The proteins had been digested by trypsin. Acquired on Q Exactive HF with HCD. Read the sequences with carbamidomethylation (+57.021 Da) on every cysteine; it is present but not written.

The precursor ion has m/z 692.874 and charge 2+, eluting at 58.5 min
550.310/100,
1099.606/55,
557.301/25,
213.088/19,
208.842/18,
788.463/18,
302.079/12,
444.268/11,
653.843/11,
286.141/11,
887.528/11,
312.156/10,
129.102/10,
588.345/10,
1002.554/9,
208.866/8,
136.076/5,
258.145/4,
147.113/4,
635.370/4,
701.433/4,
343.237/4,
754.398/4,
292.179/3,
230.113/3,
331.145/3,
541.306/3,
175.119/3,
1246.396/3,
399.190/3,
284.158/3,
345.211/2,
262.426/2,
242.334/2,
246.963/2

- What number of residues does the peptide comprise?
  13 residues long.

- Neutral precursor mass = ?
  1383.733 Da = 2 × (m/z − 1.00728).

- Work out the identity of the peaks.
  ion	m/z
y1+	147.11
y3+	345.21
y5+	588.35
y6+	701.43
y7+	788.46
y8+	887.53
y8++	444.27
y9+	1002.55
y10+	1099.61
y10++	550.31
y12++	635.37
b3+	286.14
y1-H2O+	129.10
y10-H2O++	541.31
a3+	258.15
internal PD	213.09
internal PDV	312.16
internal PDVS	399.19

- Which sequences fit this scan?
  #1 DGIPDVSISRPTK (0.99)

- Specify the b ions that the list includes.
  b3.